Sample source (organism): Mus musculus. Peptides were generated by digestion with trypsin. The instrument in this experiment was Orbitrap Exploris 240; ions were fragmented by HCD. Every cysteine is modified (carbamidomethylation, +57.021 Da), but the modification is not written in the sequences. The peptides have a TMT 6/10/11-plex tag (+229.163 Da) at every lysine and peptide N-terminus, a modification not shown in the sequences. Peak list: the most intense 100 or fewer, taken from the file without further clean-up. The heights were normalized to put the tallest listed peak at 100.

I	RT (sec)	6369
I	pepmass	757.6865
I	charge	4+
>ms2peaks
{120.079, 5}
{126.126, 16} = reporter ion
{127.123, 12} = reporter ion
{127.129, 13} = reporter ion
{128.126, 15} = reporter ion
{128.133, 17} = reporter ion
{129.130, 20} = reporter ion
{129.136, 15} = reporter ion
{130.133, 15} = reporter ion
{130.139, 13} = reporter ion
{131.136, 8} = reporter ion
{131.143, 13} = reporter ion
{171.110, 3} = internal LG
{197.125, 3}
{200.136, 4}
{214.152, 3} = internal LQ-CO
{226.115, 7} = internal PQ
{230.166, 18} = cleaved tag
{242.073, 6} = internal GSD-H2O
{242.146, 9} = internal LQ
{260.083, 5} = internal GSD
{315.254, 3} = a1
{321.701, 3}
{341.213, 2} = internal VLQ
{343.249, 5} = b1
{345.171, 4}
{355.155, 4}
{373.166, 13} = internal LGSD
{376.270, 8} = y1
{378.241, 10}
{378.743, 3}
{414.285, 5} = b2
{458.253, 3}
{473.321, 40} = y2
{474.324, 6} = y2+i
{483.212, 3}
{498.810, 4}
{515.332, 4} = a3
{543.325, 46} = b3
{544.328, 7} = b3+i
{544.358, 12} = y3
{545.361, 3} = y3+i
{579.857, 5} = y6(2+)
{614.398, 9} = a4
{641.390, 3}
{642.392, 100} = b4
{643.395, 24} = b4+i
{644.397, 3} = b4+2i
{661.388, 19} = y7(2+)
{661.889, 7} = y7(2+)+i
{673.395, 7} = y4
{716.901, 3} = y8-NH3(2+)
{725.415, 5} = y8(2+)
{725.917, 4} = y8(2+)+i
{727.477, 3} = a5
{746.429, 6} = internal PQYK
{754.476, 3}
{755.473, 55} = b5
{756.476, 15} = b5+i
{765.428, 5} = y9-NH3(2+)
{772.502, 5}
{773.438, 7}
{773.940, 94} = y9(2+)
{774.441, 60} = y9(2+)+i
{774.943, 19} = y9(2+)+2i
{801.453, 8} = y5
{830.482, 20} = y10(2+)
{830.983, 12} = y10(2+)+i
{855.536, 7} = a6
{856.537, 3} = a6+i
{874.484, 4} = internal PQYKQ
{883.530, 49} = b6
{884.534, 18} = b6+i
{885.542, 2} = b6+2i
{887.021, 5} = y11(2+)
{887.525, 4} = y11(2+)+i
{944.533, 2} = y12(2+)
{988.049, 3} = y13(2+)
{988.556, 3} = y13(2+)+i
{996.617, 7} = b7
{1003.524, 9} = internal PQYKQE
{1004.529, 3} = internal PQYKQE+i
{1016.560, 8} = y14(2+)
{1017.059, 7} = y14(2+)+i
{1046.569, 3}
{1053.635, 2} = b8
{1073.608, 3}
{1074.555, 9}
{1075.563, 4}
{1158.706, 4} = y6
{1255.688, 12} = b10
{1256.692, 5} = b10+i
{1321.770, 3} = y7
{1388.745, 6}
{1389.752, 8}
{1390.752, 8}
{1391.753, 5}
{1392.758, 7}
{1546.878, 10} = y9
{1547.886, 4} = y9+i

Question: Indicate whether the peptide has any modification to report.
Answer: No, there is none to report.

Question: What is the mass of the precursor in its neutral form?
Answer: Computed: 3026.717 Da. Method: (m/z − 1.00728) × 4.

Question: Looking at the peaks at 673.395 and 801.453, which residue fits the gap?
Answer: Taking the difference yields 128.058, in agreement with glutamine (Q), residue mass 128.059.

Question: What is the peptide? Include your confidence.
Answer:
#1 LAEVLQLGSDILPQYKQEAPK - very strong, 99%

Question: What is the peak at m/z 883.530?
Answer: The ion observed at m/z 883.530 is b6. It represents the first 6 residues (LAEVLQ), charge 1+.

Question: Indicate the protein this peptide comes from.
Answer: Voltage-gated delayed rectifier potassium channel KCNH1 (Kcnh1, Q60603), residues 184 to 204 (not unique: other genes encoding it, 1).

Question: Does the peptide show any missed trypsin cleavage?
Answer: 1, C-terminal to K16.

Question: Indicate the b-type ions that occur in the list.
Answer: b1, b2, b3, b4, b5, b6, b7, b8 and b10.